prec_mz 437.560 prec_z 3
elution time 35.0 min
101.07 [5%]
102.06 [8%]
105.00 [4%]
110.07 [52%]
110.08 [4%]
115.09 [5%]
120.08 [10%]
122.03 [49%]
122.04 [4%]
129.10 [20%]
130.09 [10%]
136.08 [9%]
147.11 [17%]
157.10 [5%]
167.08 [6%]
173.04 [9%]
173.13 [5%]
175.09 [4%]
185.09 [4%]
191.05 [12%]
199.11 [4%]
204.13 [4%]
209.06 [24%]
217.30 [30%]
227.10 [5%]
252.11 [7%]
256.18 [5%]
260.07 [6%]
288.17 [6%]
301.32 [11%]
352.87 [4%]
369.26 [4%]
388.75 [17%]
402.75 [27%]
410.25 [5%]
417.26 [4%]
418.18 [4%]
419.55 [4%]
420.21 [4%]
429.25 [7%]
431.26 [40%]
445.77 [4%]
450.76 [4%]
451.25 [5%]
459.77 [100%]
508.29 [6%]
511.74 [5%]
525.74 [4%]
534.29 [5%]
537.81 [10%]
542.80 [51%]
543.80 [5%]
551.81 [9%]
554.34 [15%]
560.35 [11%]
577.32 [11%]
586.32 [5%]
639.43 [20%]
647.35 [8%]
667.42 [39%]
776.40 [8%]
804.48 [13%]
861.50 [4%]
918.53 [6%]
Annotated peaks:
  122.03 y1 +C
  209.06 y2 +S
  256.18 b2 +RV
  369.26 b3 +L
  554.34 b5 +GQ
  667.42 b6 +L
  804.48 b7 +H
  402.75 b7^2+
  861.50 b8 +G
  431.26 b8^2+
  918.53 b9 +G
  459.77 b9^2+
  508.29 b10^2+ +P
  551.81 b11^2+ +S
  191.05 y2-H2O
  450.76 b9-H2O^2+
  451.25 b9-NH3^2+
  542.80 b11-H2O^2+
  586.32 b12-H2O^2+
  639.43 a6
  157.10 internal PS-CO
  167.08 internal PS-H2O
  185.09 internal PS
  252.11 internal HGG
  101.07 imm. Q
  110.07 imm. H
Top candidate: RVLGQLHGGPSSC
Assignment confidence: secure
Modified residues: none; Chemical formula: C54H91N19O17S; Share of listed intensity explained: 64%; Backbone bonds with an ion: 10 of 12; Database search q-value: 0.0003; Cleavage: one end was not made by the enzyme; Order not fixed by the main ion series: R1-V2, G4-Q5

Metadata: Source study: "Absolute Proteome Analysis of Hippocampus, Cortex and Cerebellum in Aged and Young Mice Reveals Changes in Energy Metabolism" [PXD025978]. The sample derives from Mus musculus. Sample conditions: strain: C57BL/10J; extract: SDS lysate, MED FASP LysC and trypsin digest. Cleavage enzyme: trypsin. Setup: Q Exactive HF, HCD.